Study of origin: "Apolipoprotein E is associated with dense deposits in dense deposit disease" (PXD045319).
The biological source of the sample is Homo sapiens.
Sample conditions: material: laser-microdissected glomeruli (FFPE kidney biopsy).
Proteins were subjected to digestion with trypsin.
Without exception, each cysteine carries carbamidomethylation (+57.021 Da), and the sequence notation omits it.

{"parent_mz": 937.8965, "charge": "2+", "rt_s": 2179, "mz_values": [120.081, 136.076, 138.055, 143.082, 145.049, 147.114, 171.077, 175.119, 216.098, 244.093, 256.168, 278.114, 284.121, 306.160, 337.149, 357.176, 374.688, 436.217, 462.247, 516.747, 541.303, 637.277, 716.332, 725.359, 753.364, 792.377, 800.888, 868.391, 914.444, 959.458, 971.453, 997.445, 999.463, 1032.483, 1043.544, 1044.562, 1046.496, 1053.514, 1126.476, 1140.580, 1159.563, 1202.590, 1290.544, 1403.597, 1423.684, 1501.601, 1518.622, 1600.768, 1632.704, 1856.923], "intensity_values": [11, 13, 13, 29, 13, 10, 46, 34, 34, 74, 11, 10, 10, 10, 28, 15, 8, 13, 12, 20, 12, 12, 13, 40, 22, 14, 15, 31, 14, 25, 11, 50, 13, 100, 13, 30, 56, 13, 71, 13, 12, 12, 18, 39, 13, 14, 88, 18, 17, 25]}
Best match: NEIDNYEEDYQK[Formyl]MR (probable)
Elemental formula: C78H115N21O31S | Theoretical neutral mass: 1873.7789 Da | Precursor error: -0.2 ppm | Bonds covered: 10 of 13 | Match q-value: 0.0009 | Source protein: Spectrin beta chain, non-erythrocytic 1 (SPTBN1, Q01082) | Residues: 1109-1122 | Organism: Homo sapiens | Order not fixed by the main ion series: N1-E2, N5-Y6, Y10-Q11
Assignments: 1518.622 is y11, 244.093 is b2, 1126.476 is y8, 997.445 is y7, 1403.597 is y10, 175.119 is y1, 216.098 is a2, 868.391 is y6, 753.364 is y5, 357.176 is b3, 1501.601 is y11-17, 136.076 is Imm-Y, 462.247 is y3, 278.114 is NY internal, 306.160 is y2